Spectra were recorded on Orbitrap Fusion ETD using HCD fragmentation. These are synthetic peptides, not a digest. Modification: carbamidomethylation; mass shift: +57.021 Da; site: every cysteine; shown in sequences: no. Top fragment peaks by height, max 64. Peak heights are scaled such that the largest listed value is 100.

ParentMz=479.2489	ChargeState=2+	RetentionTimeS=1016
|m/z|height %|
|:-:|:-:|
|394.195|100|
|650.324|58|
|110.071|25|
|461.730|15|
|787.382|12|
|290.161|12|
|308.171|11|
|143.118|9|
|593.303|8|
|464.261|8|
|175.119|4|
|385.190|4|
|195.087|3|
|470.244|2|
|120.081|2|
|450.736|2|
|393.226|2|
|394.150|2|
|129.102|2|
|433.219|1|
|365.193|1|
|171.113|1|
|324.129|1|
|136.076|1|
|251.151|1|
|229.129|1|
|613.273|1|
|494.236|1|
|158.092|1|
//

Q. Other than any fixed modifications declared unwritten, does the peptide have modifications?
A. The answer is no.

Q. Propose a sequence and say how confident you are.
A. GIHGEAFAR (confident)

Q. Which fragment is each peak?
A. 110.071 is immonium H | 120.081 is immonium F | 143.118 is a2+ | 158.092 is y1-NH3+ | 171.113 is b2+ | 175.119 is y1+ | 195.087 is int. HG | 229.129 is y2-NH3+ | 251.151 is int. IH | 290.161 is b3-H2O+ | 308.171 is b3+ | 324.129 is int. HGE | 365.193 is b4+ | 385.190 is y7-H2O++ | 393.226 is y3+ | 394.195 is y7++ | 450.736 is y8++ | 464.261 is y4+ | 470.244 is p-H2O++ | 494.236 is b5+ | 593.303 is y5+ | 650.324 is y6+ | 787.382 is y7+

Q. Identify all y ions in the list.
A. y1, y3, y4, y5, y6, y7 and y8.

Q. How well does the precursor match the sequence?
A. The theoretical m/z is 479.2487, which gives an error of +0.5 ppm.

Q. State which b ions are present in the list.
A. b2, b3, b4 and b5.